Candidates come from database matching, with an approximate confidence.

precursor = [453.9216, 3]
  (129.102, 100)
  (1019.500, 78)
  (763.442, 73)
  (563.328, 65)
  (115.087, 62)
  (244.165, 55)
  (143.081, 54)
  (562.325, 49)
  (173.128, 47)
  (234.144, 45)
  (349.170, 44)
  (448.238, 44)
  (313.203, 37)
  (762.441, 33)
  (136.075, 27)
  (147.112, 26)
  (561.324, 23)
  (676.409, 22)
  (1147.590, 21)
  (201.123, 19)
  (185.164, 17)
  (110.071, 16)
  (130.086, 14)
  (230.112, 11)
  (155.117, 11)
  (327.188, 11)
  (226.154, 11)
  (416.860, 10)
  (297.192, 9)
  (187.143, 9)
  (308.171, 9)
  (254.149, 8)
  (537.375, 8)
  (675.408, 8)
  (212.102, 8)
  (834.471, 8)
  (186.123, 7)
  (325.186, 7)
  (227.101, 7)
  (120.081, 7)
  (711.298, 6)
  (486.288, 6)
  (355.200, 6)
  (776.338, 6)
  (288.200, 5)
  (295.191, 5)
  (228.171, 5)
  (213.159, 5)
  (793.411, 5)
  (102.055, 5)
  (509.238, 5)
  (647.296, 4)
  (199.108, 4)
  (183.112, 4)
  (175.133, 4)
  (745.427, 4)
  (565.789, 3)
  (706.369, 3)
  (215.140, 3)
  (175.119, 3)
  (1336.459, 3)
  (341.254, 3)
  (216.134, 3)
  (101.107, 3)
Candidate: IVKPESGYIEPK 0.99
Molecular formula: C63H102N14O19 | Error: -1.2 ppm | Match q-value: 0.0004 | Protein: Polysaccharide lyase (BKM63_19785, A0A1J7BNE0) | Protein positions: 346-357 | Species: Flavobacterium johnsoniae | Order taken from the database: I1-V2, P4-E5, I9-E10
Fragment matches: {"imm. K": 101.11, "imm. E": 102.06, "y1-H2O": 129.10, "y1-NH3": 130.09, "imm. Y": 136.08, "y1": 147.11, "a2": 185.16, "b2": 213.16, "y2-H2O": 226.15, "y2": 244.17, "y5++": 325.19, "b3": 341.25, "y3-H2O": 355.20, "prec-NH3+++": 448.24, "y4": 486.29, "y10-NH3++": 565.79, "y6": 706.37, "y7": 793.41, "y9": 1019.50, "y10": 1147.59}

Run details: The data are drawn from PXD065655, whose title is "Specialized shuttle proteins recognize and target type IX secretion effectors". Source species: Flavobacterium johnsoniae. Conditions of this sample: strain: CJ1827 (streptomycin-resistant derivative of ATCC 17061); material: cell lysate; medium: Casitone Yeast Extract (CYE); extract: anti-GFP co-immunoprecipitation after DSSO cross-linking. The digest was prepared with trypsin. Instrument for these spectra: Q Exactive Plus. Charge deconvolution was applied to those fragments whose charge was readable.